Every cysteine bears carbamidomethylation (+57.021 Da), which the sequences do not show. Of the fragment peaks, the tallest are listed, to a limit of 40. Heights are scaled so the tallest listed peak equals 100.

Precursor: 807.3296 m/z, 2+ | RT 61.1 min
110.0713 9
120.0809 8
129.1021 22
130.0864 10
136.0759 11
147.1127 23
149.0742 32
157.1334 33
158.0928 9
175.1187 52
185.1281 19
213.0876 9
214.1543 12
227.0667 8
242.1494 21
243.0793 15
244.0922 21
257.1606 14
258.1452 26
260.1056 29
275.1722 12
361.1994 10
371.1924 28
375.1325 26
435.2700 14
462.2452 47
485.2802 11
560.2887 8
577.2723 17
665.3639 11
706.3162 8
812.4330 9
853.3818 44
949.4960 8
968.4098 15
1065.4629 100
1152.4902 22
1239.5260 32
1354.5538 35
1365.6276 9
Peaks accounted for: 1065.4629 y8; 175.1187 y1; 462.2452 y3; 853.3818 y6; 1354.5538 y11; 1239.5260 y10; 260.1056 b2; 375.1325 b3; 1152.4902 y9; 244.0922 int QD; 577.2723 y4; 968.4098 y7; 243.0793 b2-NH3; 361.1994 y2; 158.0928 y1-NH3; 213.0876 int PD; 120.0809 Imm-F; 706.3162 y5
Interpretation: MQDSSPDFEDTWR, probability 99%
Modifications: none
Calculated mass: 1612.6464 Da
Intensity explained: 59%
Source protein: Ubiquinone biosynthesis protein COQ9, mitochondrial (COQ9, O75208)
Residues: 259-271
Organism: Homo sapiens
Neutral mass: 1612.645 Da

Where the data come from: Source species: Homo sapiens. The sample: clinical group: histologically normal; time: adult; material: heart; extract: basic reversed-phase peptide fractionation; method: basic reversed-phase fractionation, LTQ Orbitrap Elite; fraction: 17. Fragmented using HCD.